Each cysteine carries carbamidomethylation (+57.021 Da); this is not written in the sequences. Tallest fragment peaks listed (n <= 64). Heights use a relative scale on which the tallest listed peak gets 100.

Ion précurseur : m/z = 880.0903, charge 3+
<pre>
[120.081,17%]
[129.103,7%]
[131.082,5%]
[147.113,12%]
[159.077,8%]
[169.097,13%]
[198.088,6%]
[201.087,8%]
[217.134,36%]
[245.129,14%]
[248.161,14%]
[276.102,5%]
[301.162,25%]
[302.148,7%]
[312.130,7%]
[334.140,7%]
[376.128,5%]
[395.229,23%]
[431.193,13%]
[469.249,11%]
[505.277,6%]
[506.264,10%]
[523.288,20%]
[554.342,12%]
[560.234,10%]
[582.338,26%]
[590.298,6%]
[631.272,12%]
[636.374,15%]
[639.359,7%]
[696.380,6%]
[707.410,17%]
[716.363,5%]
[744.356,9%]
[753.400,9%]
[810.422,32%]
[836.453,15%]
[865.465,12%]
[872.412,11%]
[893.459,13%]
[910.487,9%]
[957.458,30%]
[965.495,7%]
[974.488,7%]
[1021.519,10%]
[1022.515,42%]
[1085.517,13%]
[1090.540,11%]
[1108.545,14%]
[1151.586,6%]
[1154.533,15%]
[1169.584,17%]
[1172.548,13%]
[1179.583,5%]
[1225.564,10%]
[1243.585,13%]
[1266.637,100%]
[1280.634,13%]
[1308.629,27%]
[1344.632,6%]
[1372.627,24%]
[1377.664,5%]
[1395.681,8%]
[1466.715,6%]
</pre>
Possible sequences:
* GSRPAIGGGGM(+15.99)QSAEPFGEEALQFTK (very high)
Mods: oxidation on M11
Cleavages seen: 22 of 25
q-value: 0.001
Annotated peaks: 120.081 (immonium F) | 129.103 (y1-H2O) | 131.082 (SA-CO internal) | 147.113 (y1) | 159.077 (SA internal) | 169.097 (PA internal) | 201.087 (AE internal) | 217.134 (PF-CO internal) | 245.129 (PF internal) | 248.161 (y2) | 276.102 (M(+15.99)Q internal) | 301.162 (b3) | 302.148 (PFG internal) | 334.140 (FGE internal) | 395.229 (y3) | 431.193 (EPFG internal) | 469.249 (b5) | 505.277 (y4-H2O) | 506.264 (y4-NH3) | 523.288 (y4) | 554.342 (a6) | 560.234 (PFGEE internal) | 582.338 (b6) | 631.272 (PFGEEA internal) | 636.374 (y5) | 639.359 (b7) | 696.380 (b8) | 707.410 (y6) | 753.400 (b9) | 810.422 (b10) | 836.453 (y7) | 893.459 (b11-CH4SO) | 957.458 (b11) | 965.495 (y8) | 1021.519 (b12-CH4SO) | 1022.515 (y9) | 1085.517 (b12) | 1108.545 (b13-CH4SO) | 1154.533 (b13-H2O) | 1169.584 (y10) | 1172.548 (b13) | 1179.583 (b14-CH4SO) | 1225.564 (b14-H2O) | 1243.585 (b14) | 1266.637 (y11) | 1308.629 (b15-CH4SO) | 1344.632 (a15) | 1372.627 (b15) | 1377.664 (y12-H2O) | 1395.681 (y12) | 1466.715 (y13)

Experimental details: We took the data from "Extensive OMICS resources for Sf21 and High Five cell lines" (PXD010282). Species listed for the study: Spodoptera frugiperda and Trichoplusia ni. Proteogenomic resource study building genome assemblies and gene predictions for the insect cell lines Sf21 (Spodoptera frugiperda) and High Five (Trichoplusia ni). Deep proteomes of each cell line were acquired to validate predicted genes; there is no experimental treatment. Conditions of this sample: strain: Sf21; material: cells; extract: tryptic peptides, high pH reversed-phase prefractionated; method: MaxQuant Andromeda peak list, HCD FTMS. Digest: trypsin. The peak lists were processed by MaxQuant, which moves fragments of known charge to their 1+ m/z.